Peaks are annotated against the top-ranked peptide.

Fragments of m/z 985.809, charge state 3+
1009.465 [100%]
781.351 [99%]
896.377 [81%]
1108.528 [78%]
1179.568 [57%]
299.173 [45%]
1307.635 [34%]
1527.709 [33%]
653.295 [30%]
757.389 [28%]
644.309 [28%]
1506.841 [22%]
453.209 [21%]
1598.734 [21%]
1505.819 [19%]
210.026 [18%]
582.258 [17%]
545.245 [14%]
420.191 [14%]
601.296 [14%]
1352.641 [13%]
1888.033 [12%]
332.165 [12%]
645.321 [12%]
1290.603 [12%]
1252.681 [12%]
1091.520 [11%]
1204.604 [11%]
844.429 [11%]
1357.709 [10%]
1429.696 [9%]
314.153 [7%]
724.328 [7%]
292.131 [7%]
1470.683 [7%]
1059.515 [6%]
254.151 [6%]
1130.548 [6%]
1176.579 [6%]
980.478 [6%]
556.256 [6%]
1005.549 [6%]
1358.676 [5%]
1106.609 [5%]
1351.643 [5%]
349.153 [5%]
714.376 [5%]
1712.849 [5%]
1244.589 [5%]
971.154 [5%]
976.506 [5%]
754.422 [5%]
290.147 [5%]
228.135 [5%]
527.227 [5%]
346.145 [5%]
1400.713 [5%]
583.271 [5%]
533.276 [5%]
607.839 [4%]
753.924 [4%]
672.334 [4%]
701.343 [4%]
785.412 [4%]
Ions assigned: 290.147 -> y2+; 453.209 -> y3+; 582.258 -> y4+; 653.295 -> y5+; 724.328 -> y6+; 781.351 -> y7+; 896.377 -> y8+; 1009.465 -> y9+; 1108.528 -> y10+; 1179.568 -> y11+; 1307.635 -> y12+; 1470.683 -> y13+; 1527.709 -> y14+; 1598.734 -> y15+; 299.173 -> b3+; 545.245 -> b5+; 644.309 -> b6+; 757.389 -> b7+; 844.429 -> b8+; 1059.515 -> b10+; 1130.548 -> b11+; 1244.589 -> b12+; 1091.520 -> y10-NH3+; 1290.603 -> y12-NH3+; 645.321 -> y12-H2O++; 527.227 -> b5-H2O+; 228.135 -> internal QV; 292.131 -> internal YQ; 346.145 -> internal VMD; 349.153 -> internal GYQ; 420.191 -> internal AGYQ
Likeliest peptide: AQVMDVLSSQANLAGYQAVIDGAAEYDR (99%)
Chemical formula: C126H199N35O45S; Theoretical neutral mass: 2954.4080 Da; Explained intensity: 75%; Bonds covered: 22 of 27; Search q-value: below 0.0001; Order not fixed by the main ion series: A1-V3, M4-D5, S9-Q10, D27-R28

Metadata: Enzymatic digestion was performed using trypsin. The instrument was Q Exactive.